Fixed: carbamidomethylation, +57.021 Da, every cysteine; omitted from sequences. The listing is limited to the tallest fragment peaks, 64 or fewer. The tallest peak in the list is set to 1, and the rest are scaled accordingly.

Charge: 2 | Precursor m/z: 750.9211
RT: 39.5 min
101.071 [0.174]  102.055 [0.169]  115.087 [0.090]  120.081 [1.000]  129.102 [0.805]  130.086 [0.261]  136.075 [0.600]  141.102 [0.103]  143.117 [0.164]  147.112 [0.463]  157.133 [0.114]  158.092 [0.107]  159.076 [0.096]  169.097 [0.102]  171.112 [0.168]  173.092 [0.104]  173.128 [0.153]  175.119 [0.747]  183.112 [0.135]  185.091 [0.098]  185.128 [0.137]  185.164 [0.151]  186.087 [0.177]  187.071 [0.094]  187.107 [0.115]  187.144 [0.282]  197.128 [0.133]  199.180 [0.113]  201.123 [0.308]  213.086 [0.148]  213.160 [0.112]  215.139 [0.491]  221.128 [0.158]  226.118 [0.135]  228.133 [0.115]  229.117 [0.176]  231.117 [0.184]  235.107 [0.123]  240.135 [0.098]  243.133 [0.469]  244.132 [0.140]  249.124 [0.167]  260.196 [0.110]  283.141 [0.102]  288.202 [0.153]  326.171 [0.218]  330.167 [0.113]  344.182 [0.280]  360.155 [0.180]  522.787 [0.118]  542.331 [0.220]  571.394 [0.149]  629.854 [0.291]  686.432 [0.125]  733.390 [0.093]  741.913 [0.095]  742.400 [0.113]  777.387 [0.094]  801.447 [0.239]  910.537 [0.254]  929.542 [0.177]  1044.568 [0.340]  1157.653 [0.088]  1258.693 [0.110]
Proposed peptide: LETLDKN[Deamidated]N[Deamidated]VLAIR, 0.99
Chemical formula: C65H113N17O23; Calculated monoisotopic mass: 1499.8195 Da; Error: +5.4 ppm; Matched intensity: 33%; Cleavages seen: 8 of 12; Source protein: Olfactomedin-4 (OLFM4, Q6UX06); Species: Homo sapiens
Assignments: 175.119: y1; 215.139: a2; 243.133: b2; 1044.568: y9; 629.854: y11^2+; 344.182: b3; 801.447: y7; 326.171: b3-18; 929.542: y8; 102.055: immonium E; 288.202: y2; 571.394: y5; 522.787: y9^2+; 742.400: parent-17^2+; 330.167: int TLD; 1258.693: y11; 158.092: y1-17; 741.913: parent-18^2+; 1157.653: y10

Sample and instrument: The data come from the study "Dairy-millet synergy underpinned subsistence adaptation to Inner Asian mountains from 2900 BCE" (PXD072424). Species sampled: Homo sapiens. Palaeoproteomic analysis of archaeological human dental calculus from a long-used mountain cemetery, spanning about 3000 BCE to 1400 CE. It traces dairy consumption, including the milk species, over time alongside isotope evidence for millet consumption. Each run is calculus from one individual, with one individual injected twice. The sample: material: dental calculus; extract: EDTA demineralization, FASP tryptic digest. The peptides come from proteins digested with trypsin. Acquired on Q Exactive HF.